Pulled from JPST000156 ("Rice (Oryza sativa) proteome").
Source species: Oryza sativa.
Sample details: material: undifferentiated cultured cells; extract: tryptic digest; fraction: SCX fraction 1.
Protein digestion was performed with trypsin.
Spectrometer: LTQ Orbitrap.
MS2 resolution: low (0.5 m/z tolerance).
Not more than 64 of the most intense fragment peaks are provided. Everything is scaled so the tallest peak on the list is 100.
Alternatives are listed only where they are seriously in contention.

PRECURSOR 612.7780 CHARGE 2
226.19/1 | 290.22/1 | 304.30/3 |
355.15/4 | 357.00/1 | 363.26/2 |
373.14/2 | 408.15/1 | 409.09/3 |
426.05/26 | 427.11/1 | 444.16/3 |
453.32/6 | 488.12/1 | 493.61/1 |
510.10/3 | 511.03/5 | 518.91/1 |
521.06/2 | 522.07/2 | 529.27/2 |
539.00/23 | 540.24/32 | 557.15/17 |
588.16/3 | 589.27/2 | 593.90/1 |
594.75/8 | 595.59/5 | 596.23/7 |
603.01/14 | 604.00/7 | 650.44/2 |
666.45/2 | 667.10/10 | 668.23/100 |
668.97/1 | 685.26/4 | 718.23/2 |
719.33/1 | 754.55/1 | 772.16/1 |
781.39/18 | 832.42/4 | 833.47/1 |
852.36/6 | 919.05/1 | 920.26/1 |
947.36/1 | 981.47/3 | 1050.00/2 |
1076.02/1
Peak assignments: y3 at 453.32, y4 at 540.24, y6 at 668.23, y7 at 781.39, y8 at 852.36, y9 at 981.47, b4 at 444.16, b5 at 557.15, b7 at 685.26, b3-H2O at 355.15, b4-H2O at 426.05, b6-H2O at 596.23
Proposed peptide: ENEAIGASYDR
Est. probability: 0.99
PTMs: none
Chemical formula: C50H77N15O21
Theoretical neutral mass: 1223.5418 Da
Precursor mass error: -0.3 ppm
Share of listed intensity explained: 63%
Bonds covered: 6 of 10
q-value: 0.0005
Neutral mass: 1223.541 Da
Order not shown by the fragments: E1-N2, G6-A7, Y9-R11